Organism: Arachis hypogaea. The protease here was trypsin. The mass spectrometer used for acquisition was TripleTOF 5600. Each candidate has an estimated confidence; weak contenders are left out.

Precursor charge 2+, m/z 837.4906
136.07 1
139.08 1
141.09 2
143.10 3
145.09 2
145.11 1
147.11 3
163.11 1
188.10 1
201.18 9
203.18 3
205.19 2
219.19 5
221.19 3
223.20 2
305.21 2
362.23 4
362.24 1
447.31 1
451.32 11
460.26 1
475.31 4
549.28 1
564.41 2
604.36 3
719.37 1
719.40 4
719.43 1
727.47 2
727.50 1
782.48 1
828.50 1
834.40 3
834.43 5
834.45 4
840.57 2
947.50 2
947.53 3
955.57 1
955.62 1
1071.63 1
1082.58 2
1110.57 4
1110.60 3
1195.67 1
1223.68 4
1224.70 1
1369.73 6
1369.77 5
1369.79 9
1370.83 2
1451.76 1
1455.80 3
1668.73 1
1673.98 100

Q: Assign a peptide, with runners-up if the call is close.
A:
1. [iTRAQ8plex]-GLEDDIYIK[iTRAQ8plex] (prob. 99%)

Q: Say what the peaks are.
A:
y1 451.32
b5 834.43
b7 1110.57
b1 362.23
b4 719.40
b2 475.31
b3 604.36
b6 947.50
y2 564.41
y3 727.47
y5 955.57

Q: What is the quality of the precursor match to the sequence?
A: Calculation gives m/z 837.4821, hence an error of +10.1 ppm.

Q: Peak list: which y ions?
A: y1, y2, y3 and y5.